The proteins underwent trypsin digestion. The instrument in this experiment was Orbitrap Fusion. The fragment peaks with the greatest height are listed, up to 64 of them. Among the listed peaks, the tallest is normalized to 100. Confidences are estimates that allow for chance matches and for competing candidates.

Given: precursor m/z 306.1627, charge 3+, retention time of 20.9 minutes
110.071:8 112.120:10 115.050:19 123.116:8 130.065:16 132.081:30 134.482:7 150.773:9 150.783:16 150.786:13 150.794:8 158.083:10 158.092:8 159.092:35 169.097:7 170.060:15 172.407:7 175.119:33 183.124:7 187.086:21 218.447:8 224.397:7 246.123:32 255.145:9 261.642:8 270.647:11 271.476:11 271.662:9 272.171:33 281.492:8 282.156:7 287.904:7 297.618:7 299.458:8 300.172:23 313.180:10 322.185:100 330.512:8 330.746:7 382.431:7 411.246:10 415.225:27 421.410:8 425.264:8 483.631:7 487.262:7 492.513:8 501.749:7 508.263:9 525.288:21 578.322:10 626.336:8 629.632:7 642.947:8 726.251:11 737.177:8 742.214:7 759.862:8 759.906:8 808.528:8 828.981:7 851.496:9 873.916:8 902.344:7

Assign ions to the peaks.
175.119 -> y1 +R, 272.171 -> y2 +P, 271.662 -> y4(2+) +NR, 322.185 -> y5(2+) +T, 415.225 -> y6(2+) +W, 158.092 -> y1-NH3, 255.145 -> y2-NH3, 411.246 -> y3-NH3, 525.288 -> y4-NH3, 626.336 -> y5-NH3, 313.180 -> y5-H2O(2+), 246.123 -> a2, 159.092 -> imm. W

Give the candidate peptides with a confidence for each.
SWTNRPR
Assignment confidence: 99%

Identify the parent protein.
leucine--tRNA ligase (CHLRE_13g578451v5, A0A2K3D070), residues 843 to 849.

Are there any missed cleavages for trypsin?
Zero.